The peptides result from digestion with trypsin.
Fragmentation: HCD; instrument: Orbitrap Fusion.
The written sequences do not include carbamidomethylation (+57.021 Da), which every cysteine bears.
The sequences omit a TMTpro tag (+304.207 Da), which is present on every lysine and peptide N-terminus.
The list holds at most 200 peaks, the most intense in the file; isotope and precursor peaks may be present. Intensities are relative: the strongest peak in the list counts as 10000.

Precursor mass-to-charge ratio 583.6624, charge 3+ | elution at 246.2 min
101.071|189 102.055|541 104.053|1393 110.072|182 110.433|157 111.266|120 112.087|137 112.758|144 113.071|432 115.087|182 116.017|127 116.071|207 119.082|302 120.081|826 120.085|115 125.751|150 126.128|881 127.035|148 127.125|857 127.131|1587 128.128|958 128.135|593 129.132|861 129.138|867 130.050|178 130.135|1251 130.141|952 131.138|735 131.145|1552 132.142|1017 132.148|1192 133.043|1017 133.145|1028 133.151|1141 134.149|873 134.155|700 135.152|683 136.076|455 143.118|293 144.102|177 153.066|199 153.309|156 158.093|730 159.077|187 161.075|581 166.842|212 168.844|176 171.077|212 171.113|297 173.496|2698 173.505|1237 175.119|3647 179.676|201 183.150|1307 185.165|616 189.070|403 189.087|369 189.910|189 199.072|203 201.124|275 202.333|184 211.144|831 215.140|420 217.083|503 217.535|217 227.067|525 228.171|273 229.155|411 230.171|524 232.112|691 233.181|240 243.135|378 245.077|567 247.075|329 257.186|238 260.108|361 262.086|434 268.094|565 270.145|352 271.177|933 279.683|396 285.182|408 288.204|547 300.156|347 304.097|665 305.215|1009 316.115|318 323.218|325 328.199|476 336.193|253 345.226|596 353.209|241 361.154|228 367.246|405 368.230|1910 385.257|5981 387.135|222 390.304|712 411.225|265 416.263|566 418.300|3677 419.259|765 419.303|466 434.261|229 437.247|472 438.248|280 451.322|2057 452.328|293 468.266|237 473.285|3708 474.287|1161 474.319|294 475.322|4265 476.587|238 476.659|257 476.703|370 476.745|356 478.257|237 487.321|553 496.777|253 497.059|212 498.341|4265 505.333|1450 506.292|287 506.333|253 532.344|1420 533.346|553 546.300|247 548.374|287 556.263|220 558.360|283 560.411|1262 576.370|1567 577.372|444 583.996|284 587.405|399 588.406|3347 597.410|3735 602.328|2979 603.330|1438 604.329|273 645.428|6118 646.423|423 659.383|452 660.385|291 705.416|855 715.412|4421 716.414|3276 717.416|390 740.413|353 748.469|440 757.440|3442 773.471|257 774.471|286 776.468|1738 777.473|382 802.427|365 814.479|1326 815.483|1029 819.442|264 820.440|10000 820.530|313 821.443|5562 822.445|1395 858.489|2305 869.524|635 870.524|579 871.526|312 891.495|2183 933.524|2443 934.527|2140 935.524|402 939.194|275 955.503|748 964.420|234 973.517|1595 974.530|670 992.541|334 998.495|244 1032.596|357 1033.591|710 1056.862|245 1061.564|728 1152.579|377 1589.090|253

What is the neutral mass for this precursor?
Neutral mass = 3 × (m/z − 1.00728) = 1747.965 Da.

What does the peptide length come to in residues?
13 residues long.

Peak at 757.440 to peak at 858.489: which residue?
That is a gap of 101.049, so it matches threonine (T) (residue mass 101.048).

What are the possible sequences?
#1 LGIGMDTCVIPLR	0.99

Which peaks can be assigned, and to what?
- 175.12: y1 +R
- 288.20: y2 +L
- 385.26: y3 +P
- 498.34: y4 +I
- 597.41: y5 +V
- 757.44: y6 +C
- 858.49: y7 +T
- 973.52: y8 +D
- 418.30: b1 +L
- 475.32: b2 +G
- 588.41: b3 +I
- 645.43: b4 +G
- 776.47: b5 +M
- 891.50: b6 +D
- 992.54: b7 +T
- 1152.58: b8 +C
- 158.09: y1-17
- 271.18: y2-17
- 367.25: y3-18
- 368.23: y3-17
- 740.41: y6-17
- 955.50: y8-18
- 478.26: y8-18^2
- 390.30: a1
- 560.41: a3
- 748.47: a5
- 143.12: int(GI-28)
- 161.08: int(GM-28)
- 171.11: int(GI)
- 183.15: int(IP-28)
- 189.07: int(GM)
- 189.09: int(DT-28)
- 199.07: int(DT-18)
- 211.14: int(IP)
- 217.08: int(DT)
- 232.11: int(CV-28)
- 247.08: int(MD)
- 260.11: int(CV)
- 262.09: int(TC)
- 304.10: int(GMD)
- 361.15: int(TCV)
- 104.05: imm M
- 112.09: imm R-17
- 133.04: imm C(cam)
- 305.22: intact tag
- 126.13: reporter
- 127.13: reporter
- 127.13: reporter
- 128.13: reporter
- 128.14: reporter
- 129.13: reporter
- 129.14: reporter
- 130.14: reporter
- 130.14: reporter
- 131.14: reporter
- 131.15: reporter
- 132.14: reporter
- 132.15: reporter
- 133.15: reporter
- 133.15: reporter
- 134.15: reporter
- 134.16: reporter
- 135.15: reporter
- 419.30: b1+i
- 777.47: b5+i
Likely co-fragmented peptide: LSAEDLVLEGAGLR/3 at m/z 583.00, with y3 345.23, y4 416.26, y5 473.29, b2 505.33, b3 576.37, y6 602.33, b4 705.42, y7 715.41, y8 814.48, b5 820.44, b6 933.52, b7 1032.60